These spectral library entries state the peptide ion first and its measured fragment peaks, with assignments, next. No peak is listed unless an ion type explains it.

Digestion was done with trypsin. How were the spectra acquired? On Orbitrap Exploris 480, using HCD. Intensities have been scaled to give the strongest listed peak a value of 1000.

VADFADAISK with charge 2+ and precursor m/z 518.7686
[120.081,306][imm. F] [129.102,193][y1-H2O] [130.086,78][y1-NH3] [143.118,716][a2] [147.113,139][y1]
[157.133,517][int. AI-CO] [171.113,542][b2] [173.127,71][int. IS-CO] [185.128,471][int. AI] [191.117,64][int. FA-CO]
[201.122,92][int. IS] [219.112,55][int. FA] [234.144,143][y2] [286.139,214][b3] [334.142,57][int. ADF]
[347.227,69][y3] [418.266,99][y4] [533.291,130][y5] [604.329,282][y6] [751.396,339][y7]
[866.424,1000][y8] [937.459,647][y9]
Confidence in the match: 99%

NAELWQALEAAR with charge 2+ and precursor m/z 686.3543
[101.071,57][imm. Q] [102.055,195][imm. E] [158.092,269][a2] [159.091,146][imm. W] [169.061,74][b2-NH3]
[175.119,114][y1] [186.087,777][b2] [201.085,70][int. AE] [215.139,162][int. EL-CO] [243.133,73][int. EL]
[246.156,61][y2] [287.136,41][a3] [298.102,64][b3-NH3] [300.169,43][y3-NH3] [314.172,57][int. AEL]
[315.129,646][b3] [317.194,126][y3] [428.215,204][b4] [446.235,138][y4] [500.249,40][int. AELW]
[559.320,199][y5] [597.271,37][b5-NH3] [614.290,74][b5] [630.357,446][y6] [740.406,46][y7-H2O]
[741.389,115][y7-NH3] [758.413,694][y7] [944.493,1000][y8] [1057.578,480][y9] [1186.619,244][y10]
Confidence in the match: 99%

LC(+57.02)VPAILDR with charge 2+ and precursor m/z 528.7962
[169.098,28][int. PA] [175.119,166][y1] [197.128,69][int. VP] [246.127,76][a2] [268.166,47][int. VPA]
[274.122,503][b2] [282.181,170][int. PAI] [342.706,80][y6^2+] [373.194,75][b3] [516.315,31][y4]
[587.348,35][y5] [684.404,1000][y6] [783.473,291][y7] [943.513,83][y8]
Confidence in the match: 99%

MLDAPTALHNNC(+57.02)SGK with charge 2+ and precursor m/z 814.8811
[104.053,255][imm. M] [129.102,452][y1-H2O] [147.113,61][y1] [204.135,83][y2] [217.136,471][a2]
[245.130,247][b2] [291.167,92][y3] [300.156,91][int. LDA] [360.158,687][b3] [403.203,122][a4]
[431.199,165][b4] [565.239,75][y5] [599.788,386][y11^2+] [635.312,183][y12^2+] [679.285,234][y6]
[692.815,128][y13^2+] [749.373,111][y14^2+] [929.429,268][y8] [950.482,81][b9] [1000.472,114][y9]
[1101.522,101][y10] [1198.563,1000][y11] [1269.618,150][y12] [1384.640,317][y13]
Confidence in the match: 99%

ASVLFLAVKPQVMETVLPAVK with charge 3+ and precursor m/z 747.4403
[104.053,114][imm. M] [120.081,627][imm. F] [129.102,1000][y1-H2O] [143.118,382][int. AV-CO] [147.113,162][y1]
[157.133,112][int. LA-CO] [159.076,103][b2] [169.097,140][int. PA] [171.112,332][int. AV] [185.128,201][int. LA]
[185.164,104][int. VL-CO] [213.159,108][int. VL] [226.118,151][int. PQ] [228.135,286][int. QV] [228.169,168][y2-H2O]
[233.164,269][int. LF-CO] [240.134,940][b3-H2O] [258.145,464][b3] [261.160,226][int. LF] [332.198,246][int. FLA]
[343.235,101][a4] [371.230,285][b4] [414.272,544][y4] [431.267,123][int. FLAV] [500.287,132][b5-H2O]
[518.293,110][b5] [527.356,153][y5] [656.372,201][y12^2+] [720.424,255][y13^2+] [727.474,171][y7]
[769.953,107][y14^2+] [805.471,281][y15^2+] [856.515,198][y8] [862.014,359][y16^2+] [987.550,195][y9]
[1086.616,101][y10] [1311.734,829][y12]
Confidence in the match: 99%

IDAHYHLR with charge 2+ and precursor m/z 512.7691
[110.071,705][imm. H] [175.119,736][y1] [229.118,264][b2] [288.202,113][y2] [324.130,89][int. DAH]
[363.197,462][y5^2+] [398.714,542][y6^2+] [409.217,180][a4] [425.262,417][y3] [437.214,183][b4]
[456.228,434][y7^2+] [503.765,124][precursor-H2O^2+] [588.324,1000][y4] [725.383,255][y5] [796.421,313][y6]
[911.447,369][y7]
Confidence in the match: 99%